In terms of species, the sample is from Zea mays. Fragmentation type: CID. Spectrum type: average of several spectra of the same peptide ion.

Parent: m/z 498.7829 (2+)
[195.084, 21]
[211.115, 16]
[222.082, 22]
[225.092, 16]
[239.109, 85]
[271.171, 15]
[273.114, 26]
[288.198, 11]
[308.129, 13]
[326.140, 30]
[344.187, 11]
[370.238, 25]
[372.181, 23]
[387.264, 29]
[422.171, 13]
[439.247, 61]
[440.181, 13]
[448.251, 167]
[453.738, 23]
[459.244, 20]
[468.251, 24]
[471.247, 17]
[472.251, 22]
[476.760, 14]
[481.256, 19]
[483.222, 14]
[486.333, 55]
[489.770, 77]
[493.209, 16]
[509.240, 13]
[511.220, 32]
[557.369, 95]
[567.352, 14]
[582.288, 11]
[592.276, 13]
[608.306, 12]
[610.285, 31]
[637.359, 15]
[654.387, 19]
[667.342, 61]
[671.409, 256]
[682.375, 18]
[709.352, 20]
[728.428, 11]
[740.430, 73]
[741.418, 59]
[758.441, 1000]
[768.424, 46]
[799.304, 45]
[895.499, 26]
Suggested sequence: THSNAVVLR, very strong
Modified residues: none | Calculated mass: 995.5512 Da | Bond coverage: 7 of 8 | Stretches of unproven order: L8-R9
Matched peaks: 288.198: y2; 387.264: y3; 486.333: y4; 557.369: y5; 671.409: y6; 758.441: y7; 895.499: y8; 448.251: y8^2+; 239.109: b2; 326.140: b3; 440.181: b4; 511.220: b5; 610.285: b6; 709.352: b7; 271.171: y2-NH3; 370.238: y3-NH3; 654.387: y6-NH3; 740.430: y7-H2O; 741.418: y7-NH3; 439.247: y8-H2O^2+; 308.129: b3-H2O; 422.171: b4-H2O; 493.209: b5-H2O; 592.276: b6-H2O; 211.115: a2; 483.222: a5; 582.288: a6; 489.770: precursor-H2O^2+; 225.092: HS internal; 273.114: SNA internal; 372.181: SNAV internal